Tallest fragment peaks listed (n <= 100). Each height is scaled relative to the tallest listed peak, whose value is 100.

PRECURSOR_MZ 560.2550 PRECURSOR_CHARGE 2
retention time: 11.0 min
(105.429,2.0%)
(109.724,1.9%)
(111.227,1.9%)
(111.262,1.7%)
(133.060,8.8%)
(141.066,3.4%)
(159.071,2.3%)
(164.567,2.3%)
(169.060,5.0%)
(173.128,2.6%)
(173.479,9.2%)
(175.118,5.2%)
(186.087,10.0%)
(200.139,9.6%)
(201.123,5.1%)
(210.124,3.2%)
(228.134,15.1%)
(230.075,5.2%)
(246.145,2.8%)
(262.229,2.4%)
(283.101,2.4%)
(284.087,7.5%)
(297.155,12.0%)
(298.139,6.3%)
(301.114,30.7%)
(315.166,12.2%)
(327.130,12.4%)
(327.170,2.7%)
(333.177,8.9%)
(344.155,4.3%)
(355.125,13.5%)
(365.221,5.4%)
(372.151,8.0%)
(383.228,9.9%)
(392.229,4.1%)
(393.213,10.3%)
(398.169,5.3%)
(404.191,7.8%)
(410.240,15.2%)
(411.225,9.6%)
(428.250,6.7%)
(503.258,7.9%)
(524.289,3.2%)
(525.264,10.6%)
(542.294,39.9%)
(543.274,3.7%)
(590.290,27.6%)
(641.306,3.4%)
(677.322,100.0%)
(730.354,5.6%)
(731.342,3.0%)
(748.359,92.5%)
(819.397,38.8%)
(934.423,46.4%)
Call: ANDAASSVNDR
Posterior probability: 99%
PTMs: none
Calculated monoisotopic mass: 1118.4952 Da
Matched intensity: 62%
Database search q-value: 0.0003
Organism: Schizosaccharomyces japonicus
Measured neutral mass: 1118.495 Da
Peak annotations:
- y1, 175.118
- y3, 404.191
- y4, 503.258
- y5, 590.290
- y6, 677.322
- y7, 748.359
- y8, 819.397
- y9, 934.423
- b2, 186.087
- b3, 301.114
- b4, 372.151
- y7-18, 730.354
- b2-17, 169.060
- b3-18, 283.101
- b3-17, 284.087
- b4-17, 355.125
- a4, 344.155
- internal ND, 230.075

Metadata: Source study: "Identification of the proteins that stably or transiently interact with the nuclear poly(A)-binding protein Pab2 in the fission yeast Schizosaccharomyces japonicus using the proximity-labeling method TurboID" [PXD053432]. The sample analysed here came from Schizosaccharomyces japonicus. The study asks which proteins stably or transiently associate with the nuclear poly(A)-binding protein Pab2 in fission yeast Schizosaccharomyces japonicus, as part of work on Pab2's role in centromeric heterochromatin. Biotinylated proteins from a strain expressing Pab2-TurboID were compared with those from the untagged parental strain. Sample conditions: material: vegetative cells; genotype: Pab2-TurboID fusion; treatment: bait: Pab2-TurboID proximity labeling; extract: streptavidin enrichment of biotinylated proteins. Digestion of the proteins employed trypsin. Fragmentation was carried out by HCD, with Orbitrap Fusion as the instrument.